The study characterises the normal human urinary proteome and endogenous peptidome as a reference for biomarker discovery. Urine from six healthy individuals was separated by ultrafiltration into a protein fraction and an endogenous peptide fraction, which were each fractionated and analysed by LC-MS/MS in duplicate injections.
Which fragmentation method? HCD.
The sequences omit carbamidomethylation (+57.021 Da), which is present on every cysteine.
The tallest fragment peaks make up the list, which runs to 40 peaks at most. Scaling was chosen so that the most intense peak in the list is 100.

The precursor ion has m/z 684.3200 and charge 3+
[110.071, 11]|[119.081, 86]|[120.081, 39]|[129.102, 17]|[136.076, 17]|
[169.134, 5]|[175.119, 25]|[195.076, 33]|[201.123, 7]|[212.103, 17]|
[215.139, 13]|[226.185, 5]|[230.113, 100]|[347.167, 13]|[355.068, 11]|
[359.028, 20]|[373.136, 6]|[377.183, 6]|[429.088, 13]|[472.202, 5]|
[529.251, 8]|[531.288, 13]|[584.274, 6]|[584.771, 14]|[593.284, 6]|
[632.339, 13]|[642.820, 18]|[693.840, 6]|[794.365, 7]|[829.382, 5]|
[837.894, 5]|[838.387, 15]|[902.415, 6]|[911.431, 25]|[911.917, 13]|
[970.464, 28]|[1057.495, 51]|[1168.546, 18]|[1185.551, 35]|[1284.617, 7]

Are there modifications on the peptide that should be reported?
The answer is no.

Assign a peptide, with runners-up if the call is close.
TQFSDSTVQSGGSHTALGDR
Assignment confidence: high, 99%

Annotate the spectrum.
110.071 immonium H, 120.081 immonium F, 175.119 y1, 201.123 internal TV, 212.103 b2-18, 230.113 b2, 347.167 y3, 377.183 b3, 529.251 y11^2, 531.288 y5, 584.274 y12-18^2, 584.771 y12-17^2, 593.284 y12^2, 632.339 y6, 642.820 y13^2, 794.365 y16^2, 829.382 y17-17^2, 837.894 y17^2, 902.415 y18-18^2, 911.431 y18^2, 970.464 y10, 1057.495 y11, 1168.546 y12-17, 1185.551 y12, 1284.617 y13

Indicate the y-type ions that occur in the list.
y1, y3, y5, y6, y10, y11, y12, y13, y16, y17 and y18.

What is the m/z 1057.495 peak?
For m/z 1057.495, the assignment is y11: the last 11 residues (SGGSHTALGDR), charge 1+.

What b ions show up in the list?
b2 and b3.

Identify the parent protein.
Protein HEG homolog 1 (HEG1, Q9ULI3), residues 486 to 505.